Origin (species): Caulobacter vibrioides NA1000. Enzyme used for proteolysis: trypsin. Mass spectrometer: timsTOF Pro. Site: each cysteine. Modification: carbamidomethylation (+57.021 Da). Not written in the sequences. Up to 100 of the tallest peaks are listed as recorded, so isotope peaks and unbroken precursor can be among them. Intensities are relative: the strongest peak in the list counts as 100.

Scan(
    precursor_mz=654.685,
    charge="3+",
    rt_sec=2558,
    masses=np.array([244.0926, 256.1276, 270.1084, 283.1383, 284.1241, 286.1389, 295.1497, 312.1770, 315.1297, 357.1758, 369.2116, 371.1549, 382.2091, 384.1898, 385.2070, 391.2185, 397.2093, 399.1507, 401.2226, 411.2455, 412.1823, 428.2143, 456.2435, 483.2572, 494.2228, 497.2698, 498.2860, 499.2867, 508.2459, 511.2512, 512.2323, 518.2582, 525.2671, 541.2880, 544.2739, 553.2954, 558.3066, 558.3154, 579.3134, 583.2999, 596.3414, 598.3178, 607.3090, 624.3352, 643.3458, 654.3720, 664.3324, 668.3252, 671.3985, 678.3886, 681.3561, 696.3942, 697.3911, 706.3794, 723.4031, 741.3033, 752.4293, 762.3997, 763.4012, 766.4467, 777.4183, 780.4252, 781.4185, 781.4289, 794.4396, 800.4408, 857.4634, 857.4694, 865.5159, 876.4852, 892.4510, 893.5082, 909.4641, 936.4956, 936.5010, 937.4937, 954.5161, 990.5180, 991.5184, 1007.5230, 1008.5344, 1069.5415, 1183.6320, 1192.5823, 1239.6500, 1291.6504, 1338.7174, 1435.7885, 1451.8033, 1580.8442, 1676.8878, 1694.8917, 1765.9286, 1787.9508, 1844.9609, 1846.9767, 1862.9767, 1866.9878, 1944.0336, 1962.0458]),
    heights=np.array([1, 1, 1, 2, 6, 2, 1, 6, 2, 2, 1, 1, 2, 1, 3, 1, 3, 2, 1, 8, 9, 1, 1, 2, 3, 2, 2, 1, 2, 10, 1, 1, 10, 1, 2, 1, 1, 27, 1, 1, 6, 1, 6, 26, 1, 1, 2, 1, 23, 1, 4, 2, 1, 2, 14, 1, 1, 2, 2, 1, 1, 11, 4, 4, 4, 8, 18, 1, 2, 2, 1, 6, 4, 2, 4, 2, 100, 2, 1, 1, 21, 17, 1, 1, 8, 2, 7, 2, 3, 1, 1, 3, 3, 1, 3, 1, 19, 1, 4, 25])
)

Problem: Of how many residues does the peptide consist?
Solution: 18 residues long.

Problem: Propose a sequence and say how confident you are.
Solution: VPANEIVGLDPGELFVHR (99%)

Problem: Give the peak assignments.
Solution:
  244.0926 NE internal
  270.1084 DPG internal
  283.1383 PAN internal
  284.1241 PGE internal
  286.1389 GLD internal
  295.1497 y2-NH3
  312.1770 y2
  315.1297 ANE internal
  357.1758 NEI internal
  382.2091 b4
  385.2070 VGLD internal
  397.2093 PGEL internal
  399.1507 DPGE internal
  411.2455 y3
  412.1823 PANE internal
  428.2143 ANEI internal
  456.2435 NEIV internal
  483.2572 a5
  494.2228 b5-NH3
  511.2512 b5
  525.2671 PANEI internal
  541.2880 y4-NH3
  544.2739 PGELF internal
  558.3154 y4
  583.2999 y10-NH3(2+)
  596.3414 a6
  607.3090 b6-NH3
  624.3352 b6
  643.3458 PGELFV internal
  671.3985 y5
  706.3794 b7-NH3
  723.4031 b7
  752.4293 a8
  780.4252 b8
  781.4289 b8 M+1
  800.4408 y6
  857.4634 y7
  865.5159 a9
  876.4852 b9-NH3
  893.5082 b9
  936.5010 y8-H2O
  937.4937 y8-NH3
  954.5161 y8
  990.5180 b10-H2O
  991.5184 b10-H2O M+1
  1008.5344 b10
  1069.5415 y9
  1239.6500 y11
  1291.6504 b13
  1338.7174 y12
  1451.8033 y13
  1580.8442 y14
  1676.8878 y15-H2O
  1694.8917 y15
  1765.9286 y16
  1844.9609 y17-H2O
  1862.9767 y17
  1962.0458 precursor

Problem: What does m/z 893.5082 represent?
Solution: m/z 893.5082 corresponds to b9, i.e. the first 9 residues (VPANEIVGL), charge 1+.